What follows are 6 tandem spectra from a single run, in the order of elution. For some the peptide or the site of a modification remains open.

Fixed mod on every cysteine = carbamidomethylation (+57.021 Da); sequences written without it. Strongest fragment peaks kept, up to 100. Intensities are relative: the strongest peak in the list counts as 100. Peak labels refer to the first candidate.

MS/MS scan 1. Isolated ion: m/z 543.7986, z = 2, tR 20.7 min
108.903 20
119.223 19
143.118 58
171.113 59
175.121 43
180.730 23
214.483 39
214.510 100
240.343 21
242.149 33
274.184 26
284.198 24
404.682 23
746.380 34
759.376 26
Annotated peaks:
143.12 → a2
171.11 → b2
175.12 → y1
242.15 → b3
746.38 → y7
Sequence: AVAVAGDISQR (more likely than not)

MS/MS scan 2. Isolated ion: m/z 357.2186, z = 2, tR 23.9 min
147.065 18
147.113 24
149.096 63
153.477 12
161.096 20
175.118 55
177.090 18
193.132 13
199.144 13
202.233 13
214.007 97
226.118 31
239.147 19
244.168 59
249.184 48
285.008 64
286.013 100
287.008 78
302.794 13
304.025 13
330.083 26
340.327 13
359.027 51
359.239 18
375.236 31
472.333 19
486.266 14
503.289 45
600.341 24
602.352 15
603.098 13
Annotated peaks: no ion series assigned
Sequence: unknown

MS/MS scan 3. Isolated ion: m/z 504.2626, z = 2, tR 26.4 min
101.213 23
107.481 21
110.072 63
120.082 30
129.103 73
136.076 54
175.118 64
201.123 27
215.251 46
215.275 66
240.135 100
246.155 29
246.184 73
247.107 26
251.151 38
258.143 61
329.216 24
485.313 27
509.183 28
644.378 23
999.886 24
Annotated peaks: no ion series assigned
Sequence: no peptide assigned

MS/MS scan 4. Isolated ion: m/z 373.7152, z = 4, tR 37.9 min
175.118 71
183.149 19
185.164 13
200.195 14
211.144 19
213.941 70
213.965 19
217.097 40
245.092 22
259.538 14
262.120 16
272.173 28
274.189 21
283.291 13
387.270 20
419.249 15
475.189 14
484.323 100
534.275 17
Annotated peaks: no ion series assigned
Sequence: unassigned

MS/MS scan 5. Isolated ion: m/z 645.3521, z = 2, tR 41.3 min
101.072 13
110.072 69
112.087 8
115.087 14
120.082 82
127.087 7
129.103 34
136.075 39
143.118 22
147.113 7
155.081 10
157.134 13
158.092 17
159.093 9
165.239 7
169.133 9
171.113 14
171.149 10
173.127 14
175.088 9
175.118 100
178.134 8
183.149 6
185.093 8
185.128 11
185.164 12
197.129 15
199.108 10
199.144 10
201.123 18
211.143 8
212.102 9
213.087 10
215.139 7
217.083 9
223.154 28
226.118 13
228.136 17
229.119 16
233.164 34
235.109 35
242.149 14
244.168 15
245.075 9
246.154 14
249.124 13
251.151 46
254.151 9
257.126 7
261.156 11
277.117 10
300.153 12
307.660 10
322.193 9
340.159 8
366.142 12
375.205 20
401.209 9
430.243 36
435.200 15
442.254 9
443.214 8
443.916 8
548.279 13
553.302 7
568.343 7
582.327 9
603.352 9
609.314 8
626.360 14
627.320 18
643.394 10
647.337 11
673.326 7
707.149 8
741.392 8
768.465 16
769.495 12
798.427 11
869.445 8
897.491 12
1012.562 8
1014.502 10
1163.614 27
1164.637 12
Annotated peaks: no ion series assigned
Sequence: none found

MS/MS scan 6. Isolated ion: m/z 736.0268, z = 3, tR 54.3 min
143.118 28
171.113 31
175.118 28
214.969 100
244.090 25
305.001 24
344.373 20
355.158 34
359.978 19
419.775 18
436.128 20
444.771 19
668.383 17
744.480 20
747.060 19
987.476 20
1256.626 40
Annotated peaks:
143.12 → a2
171.11 → b2
175.12 → y1
355.16 → int ADAP
987.48 → y8
1256.63 → y11
Sequence: IGADAPAPAADPTAHWDGAVFR (about even)

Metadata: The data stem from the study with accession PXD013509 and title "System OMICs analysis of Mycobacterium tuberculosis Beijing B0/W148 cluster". The sample was taken from Mycobacterium tuberculosis. Conditions of this sample: material: cells; medium: Middlebrook 7H9 with OADC; extract: whole-cell lysate, in-gel trypsin digest. Cleaved with trypsin. MS used: Q Exactive.